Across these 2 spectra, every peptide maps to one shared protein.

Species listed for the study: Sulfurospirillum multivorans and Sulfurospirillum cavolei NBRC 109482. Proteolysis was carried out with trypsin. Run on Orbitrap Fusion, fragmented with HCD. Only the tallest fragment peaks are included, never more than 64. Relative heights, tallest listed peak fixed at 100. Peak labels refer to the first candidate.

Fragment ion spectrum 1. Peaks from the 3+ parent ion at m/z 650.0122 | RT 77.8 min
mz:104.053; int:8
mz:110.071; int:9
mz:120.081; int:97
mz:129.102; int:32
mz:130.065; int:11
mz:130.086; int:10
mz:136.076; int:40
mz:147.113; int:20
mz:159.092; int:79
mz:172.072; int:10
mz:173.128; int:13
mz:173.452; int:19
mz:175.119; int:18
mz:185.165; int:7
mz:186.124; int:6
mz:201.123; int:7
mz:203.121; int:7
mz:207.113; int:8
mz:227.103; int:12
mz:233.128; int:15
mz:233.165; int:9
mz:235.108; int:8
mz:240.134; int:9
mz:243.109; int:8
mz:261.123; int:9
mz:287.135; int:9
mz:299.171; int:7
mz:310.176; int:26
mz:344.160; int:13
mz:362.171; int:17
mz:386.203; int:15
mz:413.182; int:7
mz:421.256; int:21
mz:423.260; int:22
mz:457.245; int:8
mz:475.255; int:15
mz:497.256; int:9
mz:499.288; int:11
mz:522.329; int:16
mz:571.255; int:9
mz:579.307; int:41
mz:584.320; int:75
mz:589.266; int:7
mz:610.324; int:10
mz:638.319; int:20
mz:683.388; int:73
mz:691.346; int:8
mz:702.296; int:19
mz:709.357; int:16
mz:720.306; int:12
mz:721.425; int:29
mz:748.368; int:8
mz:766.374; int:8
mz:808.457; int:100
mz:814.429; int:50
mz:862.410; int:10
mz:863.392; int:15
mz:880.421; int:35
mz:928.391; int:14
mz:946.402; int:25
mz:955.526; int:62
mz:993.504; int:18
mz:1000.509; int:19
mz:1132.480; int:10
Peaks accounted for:
120.081  immonium F
129.102  y1-H2O
130.086  y1-NH3
136.076  immonium Y
147.113  y1
172.072  internal GN
207.113  internal YA-CO
233.128  a2
235.108  internal YA
243.109  internal AGN
261.123  b2
287.135  internal SAQ
299.171  internal AQV
310.176  y2
344.160  b3-H2O
362.171  b3
386.203  internal SAQV
423.260  y3
457.245  b4-H2O
475.255  b4
522.329  y4
610.324  a5
638.319  b5
691.346  b6-H2O
709.357  b6
721.425  y6
748.368  b7-H2O
766.374  b7
808.457  y7
862.410  b8-H2O
863.392  b8-NH3
880.421  b8
955.526  y8
993.504  b9
Suggested sequence: PYTLYAGNLFSAQVLYK (0.99)

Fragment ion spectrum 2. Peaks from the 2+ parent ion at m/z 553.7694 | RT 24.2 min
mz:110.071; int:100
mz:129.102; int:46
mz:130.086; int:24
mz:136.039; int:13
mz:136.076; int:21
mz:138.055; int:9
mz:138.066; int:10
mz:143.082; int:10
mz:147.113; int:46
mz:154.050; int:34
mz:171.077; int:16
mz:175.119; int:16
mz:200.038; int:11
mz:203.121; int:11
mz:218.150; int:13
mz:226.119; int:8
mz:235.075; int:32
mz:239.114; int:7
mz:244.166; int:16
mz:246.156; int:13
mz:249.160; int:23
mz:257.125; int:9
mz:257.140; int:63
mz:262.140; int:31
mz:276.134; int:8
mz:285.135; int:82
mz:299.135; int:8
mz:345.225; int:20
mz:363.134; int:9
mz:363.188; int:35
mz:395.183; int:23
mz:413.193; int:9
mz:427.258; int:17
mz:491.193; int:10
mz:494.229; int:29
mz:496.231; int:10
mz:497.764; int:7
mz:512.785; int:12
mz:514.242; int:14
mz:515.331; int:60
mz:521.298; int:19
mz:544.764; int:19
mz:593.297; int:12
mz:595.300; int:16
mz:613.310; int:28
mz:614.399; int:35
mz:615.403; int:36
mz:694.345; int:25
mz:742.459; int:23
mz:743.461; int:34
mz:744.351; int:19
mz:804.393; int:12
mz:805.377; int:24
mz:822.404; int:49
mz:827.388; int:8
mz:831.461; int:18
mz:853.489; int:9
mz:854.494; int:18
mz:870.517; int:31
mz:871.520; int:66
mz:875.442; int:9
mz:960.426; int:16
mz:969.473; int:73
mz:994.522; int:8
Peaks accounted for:
110.071  immonium H
129.102  y1-H2O
130.086  y1-NH3
147.113  y1
257.140  a2
262.140  y2
276.134  internal FQ
285.135  b2
363.188  y3
395.183  b3-H2O
413.193  b3
494.229  y4
496.231  b4-H2O
514.242  b4
544.764  precursor-H2O++
593.297  y5
595.300  b5-H2O
613.310  b5
694.345  y6
744.351  b6
804.393  y7-H2O
805.377  y7-NH3
822.404  y7
827.388  b7-H2O
960.426  b8
969.473  y8
Suggested sequence: HFQTVMTDK (0.99)

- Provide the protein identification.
  Periplasmic component of nickel/cobalt ECF transporter, NikK (SMUL_1631, A0AA86AMC1, Sulfurospirillum multivorans).

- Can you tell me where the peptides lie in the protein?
  HFQTVMTDK (17-25), PYTLYAGNLFSAQVLYK (148-164).

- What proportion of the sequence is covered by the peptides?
  The peptides include 26 of the 248 residues of the protein (10%).